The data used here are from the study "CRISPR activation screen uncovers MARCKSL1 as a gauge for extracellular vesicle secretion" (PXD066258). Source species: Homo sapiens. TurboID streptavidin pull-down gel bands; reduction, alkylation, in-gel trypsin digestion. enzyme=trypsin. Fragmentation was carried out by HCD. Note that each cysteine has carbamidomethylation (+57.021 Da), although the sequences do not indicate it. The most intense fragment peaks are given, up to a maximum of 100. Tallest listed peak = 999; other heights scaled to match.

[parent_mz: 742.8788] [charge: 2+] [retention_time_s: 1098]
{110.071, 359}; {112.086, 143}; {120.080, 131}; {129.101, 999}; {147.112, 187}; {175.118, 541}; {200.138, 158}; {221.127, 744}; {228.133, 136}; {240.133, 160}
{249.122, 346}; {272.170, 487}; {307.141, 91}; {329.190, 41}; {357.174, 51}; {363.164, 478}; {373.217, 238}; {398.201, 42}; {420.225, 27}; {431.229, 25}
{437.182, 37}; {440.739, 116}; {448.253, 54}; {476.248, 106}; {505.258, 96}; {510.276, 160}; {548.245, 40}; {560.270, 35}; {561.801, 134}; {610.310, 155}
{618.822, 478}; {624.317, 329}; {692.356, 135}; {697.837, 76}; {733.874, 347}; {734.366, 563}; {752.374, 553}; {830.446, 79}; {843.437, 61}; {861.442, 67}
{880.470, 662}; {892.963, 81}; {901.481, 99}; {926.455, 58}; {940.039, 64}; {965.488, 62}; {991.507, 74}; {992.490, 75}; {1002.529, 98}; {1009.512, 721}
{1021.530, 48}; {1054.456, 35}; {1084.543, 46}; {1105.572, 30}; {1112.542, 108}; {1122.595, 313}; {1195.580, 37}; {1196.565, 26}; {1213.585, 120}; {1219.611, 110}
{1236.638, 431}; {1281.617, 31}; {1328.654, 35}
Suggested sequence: TFNLEKQNHTPR
Estimated confidence: secure, 99%
Precursor error: -6.8 ppm
Share of listed intensity explained: 80%
Backbone bonds with an ion: 11 of 11
From protein: Non-POU domain-containing octamer-binding protein (NONO, Q15233)
Observed mass: 1483.743 Da
Peak assignments: 110.07 imm H, 112.09 imm R-17, 120.08 imm F, 175.12 y1, 200.14 NL-28 internal, 221.13 a2, 228.13 NL internal, 249.12 b2, 272.17 y2, 357.17 NLE internal, 363.16 b3, 373.22 y3, 431.23 b7^2, 440.74 y7^2, 448.25 a4, 476.25 b4, 505.26 y8^2, 510.28 y4, 561.80 y9^2, 610.31 y10-17^2, 618.82 y10^2, 624.32 y5, 692.36 y11^2, 733.87 parent-18^2, 734.37 parent-17^2, 752.37 y6, 843.44 b7-18, 861.44 b7, 880.47 y7, 991.51 y8-18, 992.49 y8-17, 1009.51 y8, 1084.54 a9, 1105.57 y9-17, 1112.54 b9, 1122.60 y9, 1195.58 b10-18, 1196.57 b10-17, 1213.59 b10, 1219.61 y10-17, 1236.64 y10